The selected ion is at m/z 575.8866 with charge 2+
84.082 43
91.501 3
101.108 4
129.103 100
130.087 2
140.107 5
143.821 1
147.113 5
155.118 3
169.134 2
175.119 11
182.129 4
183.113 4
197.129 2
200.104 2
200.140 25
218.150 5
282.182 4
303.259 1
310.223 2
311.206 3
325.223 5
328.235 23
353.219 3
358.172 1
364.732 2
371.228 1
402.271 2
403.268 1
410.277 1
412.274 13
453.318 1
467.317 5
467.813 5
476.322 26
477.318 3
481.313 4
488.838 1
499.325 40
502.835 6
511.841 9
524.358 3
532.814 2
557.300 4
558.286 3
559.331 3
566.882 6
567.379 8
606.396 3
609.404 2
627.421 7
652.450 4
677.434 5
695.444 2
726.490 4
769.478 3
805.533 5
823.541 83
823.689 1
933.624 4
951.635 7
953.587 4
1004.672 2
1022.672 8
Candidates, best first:
1. KAKPVKPK(prop)AK	0.90
Molecular formula: C54H99N15O12; Calculated monoisotopic mass: 1149.7598 Da; Mass error: -1.0 ppm; Intensity explained: 89%; Bond coverage: 9 of 9; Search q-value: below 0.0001; From protein: Histone H1.0 (H1-0, P07305); Order taken from the database: none
Annotation: 129.10 = y1-H2O; 823.54 = y7; 84.08 = imm K-NH3; 499.33 = y4; 476.32 = y8^2; 200.14 = b2; 328.24 = b3; 412.27 = y7^2; 511.84 = y9^2; 567.38 = parent-NH3^2; 1022.67 = y9; 627.42 = y5; 951.64 = y8; 566.88 = parent-H2O^2; 502.84 = b9^2; 677.43 = int PVKPK(prop)A; 467.32 = b8^2; 218.15 = y2; 147.11 = y1; 467.81 = y8-NH3^2; 325.22 = int KPV; 101.11 = a1; 652.45 = b6; 726.49 = y6; 282.18 = int PK(prop); 933.62 = b8; 183.11 = b2-NH3; 481.31 = y4-H2O; 182.13 = b2-H2O; 353.22 = int PK(prop)A; 311.21 = b3-NH3; 524.36 = b5; 606.40 = int PVKPK(prop); 402.27 = y3; 310.22 = b3-H2O; 1004.67 = b9; 169.13 = int PV-CO; 130.09 = y1-NH3; 197.13 = int PV; 453.32 = int KPVK; 410.28 = int KPK(prop)

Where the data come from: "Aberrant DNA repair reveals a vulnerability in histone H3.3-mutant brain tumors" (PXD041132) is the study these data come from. The sample derives from Homo sapiens. Recorded for this sample: strain: U2OS; material: cells (histone gel bands from total extract). Protein cleavage by trypsin. Note that the data were acquired on Q Exactive HF with HCD fragmentation.